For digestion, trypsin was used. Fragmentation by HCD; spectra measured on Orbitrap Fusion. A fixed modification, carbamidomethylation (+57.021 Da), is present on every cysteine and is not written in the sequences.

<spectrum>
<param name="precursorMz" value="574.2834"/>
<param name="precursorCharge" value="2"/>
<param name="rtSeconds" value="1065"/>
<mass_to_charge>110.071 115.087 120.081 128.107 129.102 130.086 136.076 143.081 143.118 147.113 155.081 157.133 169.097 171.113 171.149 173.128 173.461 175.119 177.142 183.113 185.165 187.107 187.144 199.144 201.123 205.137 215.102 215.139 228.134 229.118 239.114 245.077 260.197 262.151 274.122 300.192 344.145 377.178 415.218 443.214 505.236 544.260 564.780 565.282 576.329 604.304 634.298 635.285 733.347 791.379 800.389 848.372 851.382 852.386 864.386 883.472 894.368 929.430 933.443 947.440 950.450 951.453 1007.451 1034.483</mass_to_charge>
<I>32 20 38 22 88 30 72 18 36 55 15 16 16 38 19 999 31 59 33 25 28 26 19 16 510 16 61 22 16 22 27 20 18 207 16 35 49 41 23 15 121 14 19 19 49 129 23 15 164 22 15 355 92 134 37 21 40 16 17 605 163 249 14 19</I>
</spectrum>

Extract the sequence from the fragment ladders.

The precursor's neutral mass is 1146.552 Da, given m/z 574.2834 and charge 2+.

Stepping through the y ions from the C-terminus, beginning from water plus a proton (19.018):
y1 175.119: +156.101 = R
y2 262.151: +87.032 = S
y3 377.178: +115.027 = D
y4 505.236: +128.058 = Q
y5 604.304: +99.068 = V
y6 733.347: +129.043 = E
y7 848.372: +115.025 = D
y8 947.440: +99.068 = V
From the end of the y ladder to the whole peptide (MH+): 200.12 = a gap consistent with L/I + S, or T + V

b series from the N-terminal end, starting value H+ (1.007):
b2 201.123: +200.116 = a gap consistent with L/I + S, or T + V
b3 300.192: +99.069 = V
b4 415.218: +115.026 = D
b5 544.260: +129.042 = E

That gives <200.116>VDEVQDSR; these steps do not settle the rest.

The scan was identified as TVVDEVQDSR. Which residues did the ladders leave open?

TV weighs 200.116, for the gap of 200.116.
Calculated mass 1146.552 Da; observed 1146.552 Da.

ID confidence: secure
Fragment matches: 175.12 y(1)+, 262.15 y(2)+, 377.18 y(3)+, 505.24 y(4)+, 604.30 y(5)+, 733.35 y(6)+, 848.37 y(7)+, 947.44 y(8)+, 201.12 b(2)+, 300.19 b(3)+, 415.22 b(4)+, 544.26 b(5)+, 929.43 y(8)-H2O+, 183.11 b(2)-H2O+, 173.13 a(2)+, 565.28 p-H2O++, 171.15 VV-CO internal, 187.11 VD-CO internal, 199.14 VV internal, 215.10 VD internal, 228.13 VQ internal, 229.12 EV internal, 245.08 DE internal, 344.15 VDE internal, 443.21 VVDE internal